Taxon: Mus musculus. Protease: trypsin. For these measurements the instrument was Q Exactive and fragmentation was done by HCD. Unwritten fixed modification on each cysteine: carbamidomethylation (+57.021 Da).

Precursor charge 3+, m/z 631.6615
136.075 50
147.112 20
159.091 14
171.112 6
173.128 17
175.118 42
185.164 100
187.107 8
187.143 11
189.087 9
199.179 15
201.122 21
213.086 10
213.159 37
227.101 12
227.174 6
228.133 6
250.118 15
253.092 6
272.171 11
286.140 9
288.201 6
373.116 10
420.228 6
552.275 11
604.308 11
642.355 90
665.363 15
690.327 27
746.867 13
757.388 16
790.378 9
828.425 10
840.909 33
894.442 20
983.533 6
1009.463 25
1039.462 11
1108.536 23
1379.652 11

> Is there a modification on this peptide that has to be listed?
Yes, as follows: deamidation on N10.

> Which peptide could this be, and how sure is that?
LVTSIGDVVN(deam)HDPVVGDR (prob. 99%)

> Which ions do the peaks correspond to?
| m/z | ion |
|---|---|
| 185.164 | a2 |
| 642.355 | y6 |
| 175.118 | y1 |
| 213.159 | b2 |
| 840.909 | y16 2+ |
| 690.327 | y13 2+ |
| 1009.463 | y9 |
| 1108.536 | y10 |
| 201.122 | VT internal |
| 894.442 | y8 |
| 173.128 | VT-CO internal |
| 757.388 | y7 |
| 746.867 | y14 2+ |
| 1379.652 | y13 |
| 604.308 | y11 2+ |
| 213.086 | DP internal |
| 790.378 | y15 2+ |
| 286.140 | IGD internal |
| 189.087 | TS internal |
| 253.092 | N(deam)H internal |
| 171.112 | IG internal |